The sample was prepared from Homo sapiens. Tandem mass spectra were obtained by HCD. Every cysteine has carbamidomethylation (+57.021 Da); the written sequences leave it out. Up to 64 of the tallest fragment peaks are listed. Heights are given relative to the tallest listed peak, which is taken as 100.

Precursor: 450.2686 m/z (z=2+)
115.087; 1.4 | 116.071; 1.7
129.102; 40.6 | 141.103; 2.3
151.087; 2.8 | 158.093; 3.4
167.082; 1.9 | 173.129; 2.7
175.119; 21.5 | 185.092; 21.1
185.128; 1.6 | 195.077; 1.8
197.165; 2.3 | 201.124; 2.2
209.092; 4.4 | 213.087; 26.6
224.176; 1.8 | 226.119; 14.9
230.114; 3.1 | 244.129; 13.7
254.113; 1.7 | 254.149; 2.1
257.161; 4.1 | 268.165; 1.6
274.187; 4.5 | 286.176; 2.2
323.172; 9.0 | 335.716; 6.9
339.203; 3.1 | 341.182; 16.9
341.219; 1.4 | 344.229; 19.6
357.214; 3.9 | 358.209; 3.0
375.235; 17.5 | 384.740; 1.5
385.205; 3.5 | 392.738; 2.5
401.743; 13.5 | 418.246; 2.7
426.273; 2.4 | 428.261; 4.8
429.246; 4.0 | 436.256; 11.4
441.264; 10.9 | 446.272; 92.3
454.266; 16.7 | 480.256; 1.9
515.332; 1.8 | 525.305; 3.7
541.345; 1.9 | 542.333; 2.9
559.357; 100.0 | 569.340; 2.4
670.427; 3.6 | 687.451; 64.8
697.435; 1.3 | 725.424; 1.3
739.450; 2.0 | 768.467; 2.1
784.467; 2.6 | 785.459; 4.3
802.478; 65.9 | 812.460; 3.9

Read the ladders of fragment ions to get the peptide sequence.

Precursor m/z 450.2686, charge 2+, neutral mass 898.523 Da.

y fragments, read from the C-terminus, starting with one water and one proton (19.018):
y1 175.119: +156.101 = R
y2 274.187: +99.068 = V
y3 375.235: +101.048 = T
y4 446.272: +71.037 = A
y5 559.357: +113.085 = L/I
y6 687.451: +128.094 = K
y7 802.478: +115.027 = D
The whole peptide (MH+) lies 97.05 above the last y ion, matching P

Beginning at a proton (1.007), read the b ions from the N-terminus:
b2 213.087: +212.080 = a gap that could be D + P
b3 341.182: +128.095 = K
b4 454.266: +113.084 = L/I
b5 525.305: +71.039 = A
b7 725.424: +200.119 = a gap that could be L/I + S, or T + V
From: last b ion; to: whole peptide (MH+ - H2O); difference: 156.10 = R

For the matched peptide, PDKLATVR, the calculated mass is 898.524 Da. The steps do not tell L from I, so the letters chosen there are not shown by the ladders.

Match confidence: confident
Matched peaks: 175.119 y1, 274.187 y2, 375.235 y3, 446.272 y4, 559.357 y5, 687.451 y6, 344.229 y6++, 802.478 y7, 401.743 y7++, 213.087 b2, 341.182 b3, 454.266 b4, 525.305 b5, 725.424 b7, 158.093 y1-NH3, 257.161 y2-NH3, 358.209 y3-NH3, 428.261 y4-H2O, 429.246 y4-NH3, 541.345 y5-H2O, 542.333 y5-NH3, 670.427 y6-NH3, 335.716 y6-NH3++, 784.467 y7-H2O, 785.459 y7-NH3, 392.738 y7-H2O++, 195.077 b2-H2O, 323.172 b3-H2O, 436.256 b4-H2O, 254.149 b5-H2O++, 185.092 a2, 426.273 a4, 441.264 precursor-H2O++, 173.129 TV-CO internal, 185.128 LA internal, 201.124 TV internal, 244.129 DK internal, 268.165 LAT-H2O internal, 286.176 LAT internal, 357.214 DKL internal